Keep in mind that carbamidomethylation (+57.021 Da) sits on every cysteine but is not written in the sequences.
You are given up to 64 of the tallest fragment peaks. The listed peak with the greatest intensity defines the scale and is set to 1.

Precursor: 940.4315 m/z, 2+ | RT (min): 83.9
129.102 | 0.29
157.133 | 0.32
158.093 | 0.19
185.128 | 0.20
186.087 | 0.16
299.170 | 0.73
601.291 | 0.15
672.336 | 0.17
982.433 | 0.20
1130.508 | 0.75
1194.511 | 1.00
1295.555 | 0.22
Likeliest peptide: AINAGSATPDYM[Oxidation]AYQYK
Certainty: 90%
Modifications: oxidation on M12; Chemical formula: C83H122N20O28S; Calculated mass: 1878.8458 Da; Error: +1.4 ppm; Intensity explained: 100%; Bond coverage: 7 of 16; Observed mass: 1878.848 Da; Residues the ladder does not order: A1-I2, A4-A7, P9-D10, Y11-M12, Y14-K17
Assigned peaks:
| m/z | ion |
|---|---|
| 601.291 | y4 |
| 672.336 | y5 |
| 982.433 | y7 |
| 1194.511 | y9 |
| 1295.555 | y10 |
| 185.128 | b2 |
| 299.170 | b3 |
| 129.102 | y1-H2O |
| 1130.508 | y9-CH4SO |
| 157.133 | a2 |
| 158.093 | int. NA-CO |
| 186.087 | int. NA |

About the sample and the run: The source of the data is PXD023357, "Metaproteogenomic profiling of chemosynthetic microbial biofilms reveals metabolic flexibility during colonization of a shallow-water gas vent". Digested with trypsin.